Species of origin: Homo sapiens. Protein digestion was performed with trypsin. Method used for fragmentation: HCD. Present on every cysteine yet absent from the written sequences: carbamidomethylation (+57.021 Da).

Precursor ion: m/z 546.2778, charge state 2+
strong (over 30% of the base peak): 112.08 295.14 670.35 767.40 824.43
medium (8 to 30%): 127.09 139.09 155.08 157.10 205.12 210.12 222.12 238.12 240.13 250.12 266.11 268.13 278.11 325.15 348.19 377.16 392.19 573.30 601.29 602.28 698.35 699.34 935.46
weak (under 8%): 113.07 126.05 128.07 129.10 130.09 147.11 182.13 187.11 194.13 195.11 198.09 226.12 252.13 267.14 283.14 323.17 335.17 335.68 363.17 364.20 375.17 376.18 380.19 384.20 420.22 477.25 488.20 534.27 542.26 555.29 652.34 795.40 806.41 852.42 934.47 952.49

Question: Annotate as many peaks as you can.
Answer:
m/z 112.08: a1
m/z 127.09: int GP-CO
m/z 129.10: y1-H2O
m/z 130.09: y1-NH3
m/z 147.11: y1
m/z 155.08: int GP
m/z 195.11: int PP
m/z 226.12: int PQ
m/z 240.13: a2
m/z 250.12: b2-H2O
m/z 252.13: int GPP
m/z 268.13: b2
m/z 283.14: int QGP
m/z 323.17: int PPQ
m/z 325.15: b3
m/z 335.68: y7^2+
m/z 348.19: y4
m/z 380.19: int QGPP
m/z 384.20: y8^2+
m/z 420.22: int PPPQ
m/z 477.25: int PPPQG
m/z 534.27: int PPPQGG
m/z 555.29: y6-H2O
m/z 573.30: y6
m/z 652.34: y7-H2O
m/z 670.35: y7
m/z 767.40: y8
m/z 824.43: y9
m/z 934.47: y10-H2O
m/z 935.46: y10-NH3
m/z 952.49: y10

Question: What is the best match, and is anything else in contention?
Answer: [Acetyl]-PQGPPPQGGSK - 99%

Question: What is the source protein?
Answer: Basic salivary proline-rich protein 2 (PRB2, P02812), residues 283 to 293.

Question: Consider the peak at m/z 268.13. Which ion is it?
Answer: Ion: b2. m/z: 268.13. Corresponds to the first 2 residues (PQ), charge 1+.